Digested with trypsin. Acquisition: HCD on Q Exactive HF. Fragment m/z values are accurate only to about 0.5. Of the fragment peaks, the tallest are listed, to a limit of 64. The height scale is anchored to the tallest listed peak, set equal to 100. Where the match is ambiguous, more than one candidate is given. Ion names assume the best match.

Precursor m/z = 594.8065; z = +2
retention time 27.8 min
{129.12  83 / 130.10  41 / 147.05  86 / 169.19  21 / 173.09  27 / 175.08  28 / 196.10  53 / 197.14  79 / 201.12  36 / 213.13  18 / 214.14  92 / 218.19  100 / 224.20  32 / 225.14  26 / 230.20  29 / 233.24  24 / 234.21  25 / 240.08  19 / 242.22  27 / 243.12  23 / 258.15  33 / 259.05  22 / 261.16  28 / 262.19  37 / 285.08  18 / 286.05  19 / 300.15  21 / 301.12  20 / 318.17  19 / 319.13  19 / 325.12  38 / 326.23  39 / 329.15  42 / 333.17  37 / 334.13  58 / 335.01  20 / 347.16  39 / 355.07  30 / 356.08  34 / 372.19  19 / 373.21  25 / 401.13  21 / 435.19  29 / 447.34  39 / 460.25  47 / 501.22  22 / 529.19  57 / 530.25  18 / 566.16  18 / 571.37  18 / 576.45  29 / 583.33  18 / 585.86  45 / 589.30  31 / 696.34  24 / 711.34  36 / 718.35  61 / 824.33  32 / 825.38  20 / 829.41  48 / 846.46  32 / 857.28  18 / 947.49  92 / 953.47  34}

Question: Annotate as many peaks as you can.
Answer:
- y(1)-18, 129.12
- y(1), 147.05
- a(2), 214.14
- y(2), 218.19
- b(2)-18, 224.20
- b(2), 242.22
- b(3)-18, 325.12
- y(3), 347.16
- y(4), 460.25
- b(5)-17, 583.33
- prec-18^2+, 585.86
- y(5), 589.30
- b(6)-18, 711.34
- y(6), 718.35
- y(7), 846.46
- y(8), 947.49
- b(8)-18, 953.47

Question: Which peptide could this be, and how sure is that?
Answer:
1. QLTQEELEAK, firm

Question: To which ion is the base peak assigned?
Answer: The ion y(2) gives the peak at m/z 218.19; it corresponds to the last 2 residues (AK), charge 1+.

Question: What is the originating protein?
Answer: Splicing factor, suppressor of white-apricot homolog (SFSWAP, Q12872), residues 640 to 649.